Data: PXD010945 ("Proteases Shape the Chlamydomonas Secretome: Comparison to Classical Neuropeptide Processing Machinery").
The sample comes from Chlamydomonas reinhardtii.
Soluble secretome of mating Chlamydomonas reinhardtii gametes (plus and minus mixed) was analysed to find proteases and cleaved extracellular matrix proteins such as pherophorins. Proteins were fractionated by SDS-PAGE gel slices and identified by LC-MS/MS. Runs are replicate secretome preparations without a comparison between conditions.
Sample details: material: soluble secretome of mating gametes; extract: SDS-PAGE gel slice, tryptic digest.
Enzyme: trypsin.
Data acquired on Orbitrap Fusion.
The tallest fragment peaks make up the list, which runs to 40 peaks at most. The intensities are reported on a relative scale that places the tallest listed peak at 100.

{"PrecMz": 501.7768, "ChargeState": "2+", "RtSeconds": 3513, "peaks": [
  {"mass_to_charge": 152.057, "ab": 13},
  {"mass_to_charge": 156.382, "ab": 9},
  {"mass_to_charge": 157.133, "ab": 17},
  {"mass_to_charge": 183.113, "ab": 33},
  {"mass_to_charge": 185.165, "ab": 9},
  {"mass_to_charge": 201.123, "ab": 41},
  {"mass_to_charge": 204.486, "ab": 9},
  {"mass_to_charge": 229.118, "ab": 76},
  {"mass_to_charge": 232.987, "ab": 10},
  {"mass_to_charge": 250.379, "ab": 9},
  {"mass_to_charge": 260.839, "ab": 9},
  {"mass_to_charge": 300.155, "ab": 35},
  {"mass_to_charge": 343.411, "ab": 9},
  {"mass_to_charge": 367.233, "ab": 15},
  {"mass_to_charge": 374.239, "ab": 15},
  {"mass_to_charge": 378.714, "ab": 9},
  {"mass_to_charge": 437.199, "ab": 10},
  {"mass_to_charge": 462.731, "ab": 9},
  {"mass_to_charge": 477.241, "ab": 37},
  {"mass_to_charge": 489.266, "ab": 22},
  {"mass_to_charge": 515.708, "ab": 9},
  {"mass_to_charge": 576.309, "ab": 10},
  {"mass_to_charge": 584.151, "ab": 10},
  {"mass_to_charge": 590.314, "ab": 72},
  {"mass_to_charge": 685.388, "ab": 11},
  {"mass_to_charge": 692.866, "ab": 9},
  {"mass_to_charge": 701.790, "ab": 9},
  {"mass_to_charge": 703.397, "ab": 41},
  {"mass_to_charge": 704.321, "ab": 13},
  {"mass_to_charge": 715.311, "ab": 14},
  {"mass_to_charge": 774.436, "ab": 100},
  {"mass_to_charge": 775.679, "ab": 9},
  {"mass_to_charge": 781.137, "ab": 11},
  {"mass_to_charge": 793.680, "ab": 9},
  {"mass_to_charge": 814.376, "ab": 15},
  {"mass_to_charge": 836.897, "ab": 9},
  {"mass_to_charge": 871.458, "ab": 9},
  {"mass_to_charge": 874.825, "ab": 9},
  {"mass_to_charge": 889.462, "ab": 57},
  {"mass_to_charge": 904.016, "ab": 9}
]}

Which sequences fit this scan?
#1 LDALTDNIK (prob. 99%)

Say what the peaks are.
y7+	774.436
b2+	229.118
y5+	590.314
y8+	889.462
a2+	201.123
y6+	703.397
b3+	300.155
y4+	489.266
y3+	374.239
y6-H2O+	685.388
y8-H2O+	871.458
y7-H2O++	378.714

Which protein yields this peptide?
Hydroxyproline-rich cell wall protein (CHLRE_16g693601v5, A0A2K3CSD6), residues 41 to 49.